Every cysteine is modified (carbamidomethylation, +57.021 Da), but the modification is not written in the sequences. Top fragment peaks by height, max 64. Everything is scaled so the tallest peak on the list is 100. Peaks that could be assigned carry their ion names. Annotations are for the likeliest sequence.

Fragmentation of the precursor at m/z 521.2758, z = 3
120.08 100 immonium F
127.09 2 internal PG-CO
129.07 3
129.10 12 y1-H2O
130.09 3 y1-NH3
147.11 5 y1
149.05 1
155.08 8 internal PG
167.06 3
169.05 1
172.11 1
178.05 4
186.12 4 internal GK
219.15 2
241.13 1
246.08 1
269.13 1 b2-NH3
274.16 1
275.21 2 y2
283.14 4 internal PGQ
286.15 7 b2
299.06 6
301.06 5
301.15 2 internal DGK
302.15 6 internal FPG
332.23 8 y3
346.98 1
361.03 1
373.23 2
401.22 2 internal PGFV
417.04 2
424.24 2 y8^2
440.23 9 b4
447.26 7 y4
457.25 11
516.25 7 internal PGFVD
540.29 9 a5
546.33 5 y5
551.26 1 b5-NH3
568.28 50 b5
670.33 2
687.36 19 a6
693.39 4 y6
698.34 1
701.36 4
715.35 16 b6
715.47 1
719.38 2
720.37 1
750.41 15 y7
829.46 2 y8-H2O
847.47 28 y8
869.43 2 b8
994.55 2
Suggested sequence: REPGQFPGFVDGKK (almost certain)
Calculated monoisotopic mass: 1560.8049 Da
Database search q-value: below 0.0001
Protein's organism: Leishmania tarentolae
Precursor neutral mass: 1560.806 Da
Order taken from the database: R1-E2, P3-G4

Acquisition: Organisms in this study: Leishmania tarentolae and Trypanosoma cruzi cruzi. Peptides were produced with trypsin as the protease. Note that the instrument was Q Exactive.